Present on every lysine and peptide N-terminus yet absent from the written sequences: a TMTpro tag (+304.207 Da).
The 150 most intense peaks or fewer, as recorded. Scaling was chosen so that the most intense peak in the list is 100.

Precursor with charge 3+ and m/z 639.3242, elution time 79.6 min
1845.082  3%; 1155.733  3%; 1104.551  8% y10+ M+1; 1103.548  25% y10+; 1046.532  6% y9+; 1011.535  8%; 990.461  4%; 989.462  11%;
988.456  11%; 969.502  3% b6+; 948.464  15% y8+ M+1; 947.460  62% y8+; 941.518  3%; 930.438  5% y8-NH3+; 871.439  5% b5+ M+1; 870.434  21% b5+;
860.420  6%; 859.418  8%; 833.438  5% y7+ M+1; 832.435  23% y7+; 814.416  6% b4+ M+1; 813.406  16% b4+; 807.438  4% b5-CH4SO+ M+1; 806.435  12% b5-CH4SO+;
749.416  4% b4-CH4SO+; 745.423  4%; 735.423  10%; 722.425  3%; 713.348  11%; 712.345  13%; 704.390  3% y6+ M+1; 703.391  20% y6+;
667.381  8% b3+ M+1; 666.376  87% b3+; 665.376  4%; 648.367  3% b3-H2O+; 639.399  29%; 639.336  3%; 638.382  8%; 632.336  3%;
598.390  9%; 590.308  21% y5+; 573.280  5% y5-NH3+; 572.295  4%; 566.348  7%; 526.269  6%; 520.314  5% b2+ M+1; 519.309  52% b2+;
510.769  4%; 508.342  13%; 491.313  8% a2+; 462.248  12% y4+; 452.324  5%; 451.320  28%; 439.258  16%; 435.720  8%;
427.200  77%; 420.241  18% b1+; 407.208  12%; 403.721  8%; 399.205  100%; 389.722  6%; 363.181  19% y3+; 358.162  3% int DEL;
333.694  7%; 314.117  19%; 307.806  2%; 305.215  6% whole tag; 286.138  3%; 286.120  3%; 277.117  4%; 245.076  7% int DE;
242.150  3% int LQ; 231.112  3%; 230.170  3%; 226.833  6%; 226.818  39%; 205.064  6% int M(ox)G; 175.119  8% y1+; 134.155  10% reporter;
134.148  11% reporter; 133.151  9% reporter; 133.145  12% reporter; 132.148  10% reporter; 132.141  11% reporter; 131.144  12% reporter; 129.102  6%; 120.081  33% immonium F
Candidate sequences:
1) DVFM(ox)GVDELQVGMR 99%
Elemental formula: C76[13C]7H135N19[15N]2O26S2; Theoretical neutral mass: 1914.9504 Da; Mass error: +0.2 ppm; Matched intensity: 54%; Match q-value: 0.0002

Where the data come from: The protease here was trypsin. These spectra were measured on Orbitrap Fusion Lumos.